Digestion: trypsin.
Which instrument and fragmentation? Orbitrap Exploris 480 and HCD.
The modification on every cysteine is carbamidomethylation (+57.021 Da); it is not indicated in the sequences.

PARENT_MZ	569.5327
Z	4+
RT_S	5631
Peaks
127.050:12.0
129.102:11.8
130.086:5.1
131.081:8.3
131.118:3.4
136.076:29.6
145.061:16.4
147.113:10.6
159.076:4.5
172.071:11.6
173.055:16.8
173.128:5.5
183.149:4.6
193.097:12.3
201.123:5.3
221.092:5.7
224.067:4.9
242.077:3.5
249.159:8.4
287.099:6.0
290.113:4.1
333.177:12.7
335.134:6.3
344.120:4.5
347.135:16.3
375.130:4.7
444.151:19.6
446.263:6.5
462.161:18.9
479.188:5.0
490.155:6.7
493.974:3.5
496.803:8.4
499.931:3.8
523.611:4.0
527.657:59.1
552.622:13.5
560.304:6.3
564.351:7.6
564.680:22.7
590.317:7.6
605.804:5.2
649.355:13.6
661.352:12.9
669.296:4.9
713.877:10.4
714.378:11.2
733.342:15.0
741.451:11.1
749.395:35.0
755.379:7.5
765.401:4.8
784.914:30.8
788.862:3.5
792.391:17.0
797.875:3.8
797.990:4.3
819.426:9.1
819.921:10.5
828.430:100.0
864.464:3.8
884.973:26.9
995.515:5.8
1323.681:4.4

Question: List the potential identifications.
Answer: DGNGYISAAELRHVMTNLGEK (prob. 0.99)

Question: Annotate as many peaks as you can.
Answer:
- y1, 147.113
- y3, 333.177
- y4, 446.263
- y5, 560.304
- y6, 661.352
- y7, 792.391
- y11(2+), 649.355
- y12(2+), 713.877
- y13(2+), 749.395
- y13(3+), 499.931
- y14(2+), 784.914
- y14(3+), 523.611
- y15(2+), 828.430
- y15(3+), 552.622
- y16(2+), 884.973
- y16(3+), 590.317
- b2, 173.055
- b3, 287.099
- b4, 344.120
- y1-H2O, 129.102
- y1-NH3, 130.086
- y15-H2O(2+), 819.426
- y15-NH3(2+), 819.921
- b5-NH3, 490.155
- a2, 145.061
- int. SA-CO, 131.081
- int. SA, 159.076
- int. GN, 172.071
- int. IS-CO, 173.128
- int. GY-CO, 193.097
- int. IS, 201.123
- int. GY, 221.092
- int. NGY, 335.134
- Imm-Y, 136.076
- y12(2+) isotope, 714.378